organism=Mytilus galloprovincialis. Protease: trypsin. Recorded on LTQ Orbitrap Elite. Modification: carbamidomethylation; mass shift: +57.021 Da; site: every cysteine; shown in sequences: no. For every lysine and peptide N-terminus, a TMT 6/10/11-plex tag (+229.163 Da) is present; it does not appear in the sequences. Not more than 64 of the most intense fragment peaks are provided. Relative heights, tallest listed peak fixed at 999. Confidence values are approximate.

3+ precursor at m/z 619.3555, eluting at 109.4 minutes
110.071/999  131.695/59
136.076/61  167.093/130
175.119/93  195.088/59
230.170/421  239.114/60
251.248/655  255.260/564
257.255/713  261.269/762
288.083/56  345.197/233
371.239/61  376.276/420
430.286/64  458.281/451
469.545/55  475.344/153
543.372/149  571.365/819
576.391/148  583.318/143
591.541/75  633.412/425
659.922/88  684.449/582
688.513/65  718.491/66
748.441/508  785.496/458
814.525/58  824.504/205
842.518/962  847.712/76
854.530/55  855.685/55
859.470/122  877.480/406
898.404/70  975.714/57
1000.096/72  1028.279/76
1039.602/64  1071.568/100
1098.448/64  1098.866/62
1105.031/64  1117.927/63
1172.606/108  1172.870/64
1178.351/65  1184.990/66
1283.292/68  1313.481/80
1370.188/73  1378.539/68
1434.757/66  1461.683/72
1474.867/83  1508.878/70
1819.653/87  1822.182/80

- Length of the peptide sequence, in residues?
  A total of 13 residues.

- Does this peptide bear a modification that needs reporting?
  Negative.

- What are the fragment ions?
  y1 +K at 376.276; y2 +V at 475.344; y3 +T at 576.391; y4 +G at 633.412; y5 +D at 748.441; y6 +E at 877.480; y8 +GH at 1071.568; y9 +T at 1172.606; b1 +D at 345.197; b2 +L at 458.281; b3 +L at 571.365; b4 +L at 684.449; b5 +T at 785.496; b6 +G at 842.518; y6-H2O at 859.470; b6-H2O at 824.504; a2 at 430.286; a3 at 543.372; a6 at 814.525; int(GH-CO) at 167.093; int(GH) at 195.088; imm H at 110.071; tag ion at 230.170

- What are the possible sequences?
  #1 DLLLTGHEDGTVK, very strong, 99%